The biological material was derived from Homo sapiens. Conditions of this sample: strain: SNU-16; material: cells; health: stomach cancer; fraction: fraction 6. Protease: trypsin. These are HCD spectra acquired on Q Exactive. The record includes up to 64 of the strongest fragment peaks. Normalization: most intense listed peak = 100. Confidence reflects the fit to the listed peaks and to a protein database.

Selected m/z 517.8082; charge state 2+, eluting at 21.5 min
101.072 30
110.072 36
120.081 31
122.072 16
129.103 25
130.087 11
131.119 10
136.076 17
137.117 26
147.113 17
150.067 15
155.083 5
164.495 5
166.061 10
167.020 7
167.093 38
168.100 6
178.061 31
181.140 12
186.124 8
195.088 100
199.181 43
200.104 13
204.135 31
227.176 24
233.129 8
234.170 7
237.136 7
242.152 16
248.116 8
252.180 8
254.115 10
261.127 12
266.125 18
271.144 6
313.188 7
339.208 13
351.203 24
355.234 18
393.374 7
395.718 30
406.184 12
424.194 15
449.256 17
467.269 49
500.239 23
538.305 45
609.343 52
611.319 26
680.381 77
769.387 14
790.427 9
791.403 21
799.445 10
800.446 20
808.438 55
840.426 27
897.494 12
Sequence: LLQAAAGASAR(+6)
Match probability: 0.99
Mods: a heavy SILAC label on R11
Chemical formula: C37[13C]6H77N15O14
Precursor mass error: +4.1 ppm
Share of listed intensity explained: 40%
Backbone bonds with an ion: 8 of 10
Observed mass: 1033.602 Da
Peaks accounted for:
Imm-Q: 101.072
y1: 181.140
a2: 199.181
internal AAG: 200.104
b2: 227.176
y2: 252.180
internal LQA: 313.188
y3: 339.208
b3: 355.234
y9-18^2: 395.718
y5-18: 449.256
y5: 467.269
y6: 538.305
y7: 609.343
y8: 680.381
y9-18: 790.427
y9: 808.438